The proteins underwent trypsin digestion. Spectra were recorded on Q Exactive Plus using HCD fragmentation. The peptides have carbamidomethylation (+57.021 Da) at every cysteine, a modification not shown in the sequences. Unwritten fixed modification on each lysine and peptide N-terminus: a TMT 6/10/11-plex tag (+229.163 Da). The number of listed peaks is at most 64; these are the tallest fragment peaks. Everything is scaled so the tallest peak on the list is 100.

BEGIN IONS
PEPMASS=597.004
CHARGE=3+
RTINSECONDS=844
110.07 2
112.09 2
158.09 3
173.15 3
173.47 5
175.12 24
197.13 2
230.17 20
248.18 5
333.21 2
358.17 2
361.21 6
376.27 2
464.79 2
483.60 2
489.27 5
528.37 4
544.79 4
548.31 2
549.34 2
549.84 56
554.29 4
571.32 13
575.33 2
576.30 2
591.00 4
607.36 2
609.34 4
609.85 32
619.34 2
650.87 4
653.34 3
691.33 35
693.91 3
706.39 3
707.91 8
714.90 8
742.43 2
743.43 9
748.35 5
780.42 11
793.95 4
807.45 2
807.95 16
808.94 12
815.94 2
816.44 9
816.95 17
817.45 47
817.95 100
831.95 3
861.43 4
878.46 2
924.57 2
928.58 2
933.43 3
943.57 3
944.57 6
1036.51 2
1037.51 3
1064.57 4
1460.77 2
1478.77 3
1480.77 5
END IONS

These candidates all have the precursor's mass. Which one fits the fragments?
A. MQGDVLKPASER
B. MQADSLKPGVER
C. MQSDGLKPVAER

Candidate C.

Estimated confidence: 0.99
Ion assignments: {"immonium R-NH3": 112.09, "y1-NH3": 158.09, "y1": 175.12, "int. PV": 197.13, "tag ion": 230.17, "a1": 333.21, "y3-NH3": 358.17, "b1": 361.21, "y6^2": 464.79, "b2": 489.27, "int. GLK": 528.37, "a3": 548.31, "y8^2": 549.84, "y5-NH3": 554.29, "y5": 571.32, "b3": 576.30, "p-H2O^3": 591.00, "y9^2": 607.36, "b7^2": 609.85, "y10^2": 650.87, "b4": 691.33, "y11-NH3^2": 706.39, "b9^2": 707.91, "y11^2": 714.90, "b10^2": 743.43, "b5": 748.35, "b11^2": 807.95, "b6": 861.43, "y6": 928.58}